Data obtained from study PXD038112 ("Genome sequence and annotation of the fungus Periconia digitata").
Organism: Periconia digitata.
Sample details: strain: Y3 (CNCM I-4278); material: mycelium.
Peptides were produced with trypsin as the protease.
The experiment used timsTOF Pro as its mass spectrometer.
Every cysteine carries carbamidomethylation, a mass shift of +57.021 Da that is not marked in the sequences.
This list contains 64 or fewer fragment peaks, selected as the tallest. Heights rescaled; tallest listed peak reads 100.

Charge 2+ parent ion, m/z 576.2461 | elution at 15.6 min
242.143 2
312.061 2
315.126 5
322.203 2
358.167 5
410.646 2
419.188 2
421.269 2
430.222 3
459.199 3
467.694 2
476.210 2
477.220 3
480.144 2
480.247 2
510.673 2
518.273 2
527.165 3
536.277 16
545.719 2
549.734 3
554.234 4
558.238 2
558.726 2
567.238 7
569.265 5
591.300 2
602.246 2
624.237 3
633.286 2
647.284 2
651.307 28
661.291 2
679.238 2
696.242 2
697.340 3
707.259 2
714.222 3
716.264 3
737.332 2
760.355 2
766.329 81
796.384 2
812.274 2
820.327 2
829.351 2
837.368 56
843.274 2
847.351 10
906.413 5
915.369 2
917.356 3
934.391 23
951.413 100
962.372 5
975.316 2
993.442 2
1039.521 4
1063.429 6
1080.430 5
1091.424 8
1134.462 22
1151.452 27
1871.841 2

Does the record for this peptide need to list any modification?
No modifications to list.

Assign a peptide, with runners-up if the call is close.
AENADDDVFR
Chance of being right: 0.99

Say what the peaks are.
315.13 b3; 419.19 y7(2+); 467.69 y8-NH3(2+); 476.21 y8(2+); 518.27 y4-H2O; 536.28 y4; 567.24 precursor-H2O(2+); 633.29 y5-H2O; 651.31 y5; 714.22 b7-NH3; 766.33 y6; 837.37 y7; 934.39 y8-NH3; 951.41 y8; 1063.43 y9-NH3

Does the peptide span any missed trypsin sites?
The peptide contains none.

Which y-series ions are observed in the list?
y4, y5, y6, y7 and y8.

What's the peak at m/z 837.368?
m/z 837.368 is assigned as y7, that is, the last 7 residues (ADDDVFR), charge 1+.

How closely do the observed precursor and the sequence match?
The m/z should be 576.2518 in theory, so the error is -9.9 ppm.